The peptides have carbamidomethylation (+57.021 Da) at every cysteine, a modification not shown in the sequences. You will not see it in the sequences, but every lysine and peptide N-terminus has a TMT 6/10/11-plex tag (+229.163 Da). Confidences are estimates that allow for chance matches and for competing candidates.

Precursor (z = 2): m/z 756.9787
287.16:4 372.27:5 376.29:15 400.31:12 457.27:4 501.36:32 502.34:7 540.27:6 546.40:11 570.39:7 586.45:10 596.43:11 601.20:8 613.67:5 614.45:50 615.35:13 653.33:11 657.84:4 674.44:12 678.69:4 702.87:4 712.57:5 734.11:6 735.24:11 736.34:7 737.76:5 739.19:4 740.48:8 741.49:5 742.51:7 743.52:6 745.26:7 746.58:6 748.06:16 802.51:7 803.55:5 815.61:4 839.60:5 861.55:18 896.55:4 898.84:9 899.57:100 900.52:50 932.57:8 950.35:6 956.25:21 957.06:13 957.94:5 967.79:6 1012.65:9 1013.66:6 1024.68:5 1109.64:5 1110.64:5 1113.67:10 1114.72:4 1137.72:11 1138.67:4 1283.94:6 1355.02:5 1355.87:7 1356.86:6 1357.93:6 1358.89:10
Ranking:
- GLTLPGAGAGIK	very high, 99%
Molecular formula: C63[13C]8H123N15[15N]2O18
Theoretical neutral mass: 1511.9441 Da
Mass error: -0.8 ppm
Matched intensity: 62%
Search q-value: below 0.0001
Organism: Homo sapiens
What each peak is: b1 (287.16) | a2 (372.27) | y1 (376.29) | b2 (400.31) | b3 (501.36) | b3 isotope (502.34) | y3 (546.40) | a4 (586.45) | b4-H2O (596.43) | b4 (614.45) | b4 isotope (615.35) | y5 (674.44) | a6 (740.48) | precursor-H2O++ (748.06) | y7 (802.51) | b7 (839.60) | b8 (896.55) | y8 (899.57) | y8 isotope (900.52) | y9 (1012.65) | y9 isotope (1013.66) | b10 (1024.68) | y10 (1113.67) | y10 isotope (1114.72) | b11 (1137.72) | b11 isotope (1138.67)

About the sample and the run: Origin (species): Homo sapiens. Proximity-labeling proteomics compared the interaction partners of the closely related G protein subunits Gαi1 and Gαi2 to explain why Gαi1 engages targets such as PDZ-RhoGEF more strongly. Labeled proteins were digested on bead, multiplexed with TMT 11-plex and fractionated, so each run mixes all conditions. The protein sample was treated with trypsin for digestion. Tandem mass spectra were obtained on Orbitrap Fusion by means of CID fragmentation. Fragment tolerance: 0.5 m/z.